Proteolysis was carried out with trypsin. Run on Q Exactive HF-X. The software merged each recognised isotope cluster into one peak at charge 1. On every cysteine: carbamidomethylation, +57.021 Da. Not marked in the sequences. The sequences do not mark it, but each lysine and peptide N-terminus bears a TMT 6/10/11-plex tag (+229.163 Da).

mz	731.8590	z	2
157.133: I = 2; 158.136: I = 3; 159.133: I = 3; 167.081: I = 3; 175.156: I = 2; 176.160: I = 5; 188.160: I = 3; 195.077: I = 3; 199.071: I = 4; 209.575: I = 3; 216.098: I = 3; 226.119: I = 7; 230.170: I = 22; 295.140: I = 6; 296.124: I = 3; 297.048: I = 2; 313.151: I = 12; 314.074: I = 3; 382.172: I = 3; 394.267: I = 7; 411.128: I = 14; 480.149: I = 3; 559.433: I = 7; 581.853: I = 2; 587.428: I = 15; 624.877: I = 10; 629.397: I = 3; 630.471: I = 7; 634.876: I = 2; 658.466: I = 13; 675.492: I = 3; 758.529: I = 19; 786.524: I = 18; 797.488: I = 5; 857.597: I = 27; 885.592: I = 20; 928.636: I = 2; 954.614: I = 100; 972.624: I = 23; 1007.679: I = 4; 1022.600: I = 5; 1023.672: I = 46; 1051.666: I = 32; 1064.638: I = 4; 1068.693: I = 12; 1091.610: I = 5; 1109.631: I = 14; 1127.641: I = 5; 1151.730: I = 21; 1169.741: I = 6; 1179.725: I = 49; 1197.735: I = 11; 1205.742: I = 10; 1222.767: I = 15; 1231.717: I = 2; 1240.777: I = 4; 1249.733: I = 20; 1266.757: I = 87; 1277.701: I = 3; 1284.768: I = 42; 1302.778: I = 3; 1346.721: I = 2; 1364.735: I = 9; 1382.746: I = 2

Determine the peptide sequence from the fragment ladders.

Precursor: m/z 731.8590; charge: 2+; neutral mass: 1461.703 Da.

b ions: N-terminus first, starting mass one proton (1.007):
b1 587.428: +586.421 = K(+229.16) with the terminal +229.16
b2 658.466: +71.038 = A
b3 786.524: +128.058 = Q
b4 885.592: +99.068 = V
b ion 1277.701: +392.109 = a gap, not read here
From the end of the b ladder to the whole peptide (MH+, less water): 167.00 = S(+79.97)

These singly charged ions give only part of the sequence: KAQV<gap 392.109>S[+79.9663].

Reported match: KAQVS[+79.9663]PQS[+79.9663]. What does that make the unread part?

Gap 392.109 -> S[+79.9663]PQ (392.110)
The peptide's calculated mass is 1461.704 Da.

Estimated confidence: confident
Fragment assignments:
ion	m/z
y(2)-H3PO4	216.10
tag ion	230.17
y(2)-NH3	297.05
y(3)-H3PO4	313.15
y(2)	314.07
y(3)	411.13
y(4)-H3PO4	480.15
a(1)	559.43
b(1)	587.43
a(2)	630.47
b(2)	658.47
a(3)	758.53
b(3)	786.52
a(4)	857.60
b(4)	885.59
b(5)-H3PO4	954.61
b(6)-H3PO4	1051.67
b(7)-H3PO4	1179.73
b(7)	1277.70